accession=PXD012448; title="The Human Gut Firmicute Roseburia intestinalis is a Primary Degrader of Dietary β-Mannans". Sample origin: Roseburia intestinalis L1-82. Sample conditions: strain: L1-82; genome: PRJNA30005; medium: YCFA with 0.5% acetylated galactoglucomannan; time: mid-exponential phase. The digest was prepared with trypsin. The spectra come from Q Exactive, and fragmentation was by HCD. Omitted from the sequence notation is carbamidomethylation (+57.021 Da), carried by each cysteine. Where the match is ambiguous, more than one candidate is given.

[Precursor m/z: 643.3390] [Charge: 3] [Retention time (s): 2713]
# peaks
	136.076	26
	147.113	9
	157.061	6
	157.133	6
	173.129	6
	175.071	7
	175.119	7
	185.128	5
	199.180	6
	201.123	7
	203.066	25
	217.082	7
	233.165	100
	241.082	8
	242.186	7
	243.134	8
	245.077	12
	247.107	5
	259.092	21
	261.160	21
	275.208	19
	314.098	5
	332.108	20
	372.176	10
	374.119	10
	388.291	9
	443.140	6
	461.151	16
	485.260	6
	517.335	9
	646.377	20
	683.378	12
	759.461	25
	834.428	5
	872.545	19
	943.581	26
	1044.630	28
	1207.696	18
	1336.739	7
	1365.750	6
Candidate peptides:
- FLSDEEYTALIEEIKK (secure)
Monoisotopic mass: 1926.9826 Da
Precursor error: +6.5 ppm
Matched intensity: 92%
Order not shown by the fragments: F1-L2, S3-E5
Fragment matches: 147.113: y1; 275.208: y2; 388.291: y3; 517.335: y4; 646.377: y5; 759.461: y6; 872.545: y7; 943.581: y8; 1044.630: y9; 1207.696: y10; 1336.739: y11; 834.428: y14++; 261.160: b2; 233.165: a2; 157.133: int(AL-CO); 173.129: int(LS-CO); 175.071: int(SD-CO); 185.128: int(AL); 201.123: int(LS); 203.066: int(SD); 217.082: int(DE-CO); 241.082: int(EE-H2O); 242.186: int(IK); 243.134: int(IE); 245.077: int(DE); 259.092: int(EE); 314.098: int(SDE-H2O); 332.108: int(SDE); 372.176: int(IEE); 374.119: int(DEE); 461.151: int(SDEE); 485.260: int(LIEE); 136.076: immonium Y